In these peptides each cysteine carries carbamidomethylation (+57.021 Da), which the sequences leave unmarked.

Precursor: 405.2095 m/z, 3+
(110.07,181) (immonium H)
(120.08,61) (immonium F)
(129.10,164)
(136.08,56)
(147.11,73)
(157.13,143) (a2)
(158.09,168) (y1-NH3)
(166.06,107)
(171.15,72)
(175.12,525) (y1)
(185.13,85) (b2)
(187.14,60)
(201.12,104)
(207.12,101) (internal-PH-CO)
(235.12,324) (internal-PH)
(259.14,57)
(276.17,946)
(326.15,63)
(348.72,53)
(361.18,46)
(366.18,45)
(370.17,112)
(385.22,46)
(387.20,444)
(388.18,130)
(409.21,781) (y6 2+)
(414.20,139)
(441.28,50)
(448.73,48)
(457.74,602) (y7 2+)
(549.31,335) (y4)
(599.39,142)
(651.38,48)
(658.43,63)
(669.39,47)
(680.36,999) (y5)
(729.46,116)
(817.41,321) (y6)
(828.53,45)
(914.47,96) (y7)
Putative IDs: {"LADPHMNFIR": "99%"}
Formula: C54H84N16O14S | Explained intensity: 59% | Backbone bonds with an ion: 6 of 9 | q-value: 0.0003 | Source protein: E3 ubiquitin-protein ligase TOM1 (TOM1, Q03280) | Location: 1752-1761 | Residues the ladder does not order: L1-A2, N7-I9

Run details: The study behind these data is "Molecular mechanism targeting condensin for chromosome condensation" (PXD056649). Sample organism: Saccharomyces cerevisiae. Experimental condition: material: recombinant full-length Sgo1 with condensin holo-complex; treatment: BS3 crosslinking; extract: gel band, GluC then trypsin digest. Protease for the digest: trypsin. The experiment used Orbitrap Fusion Lumos as its mass spectrometer.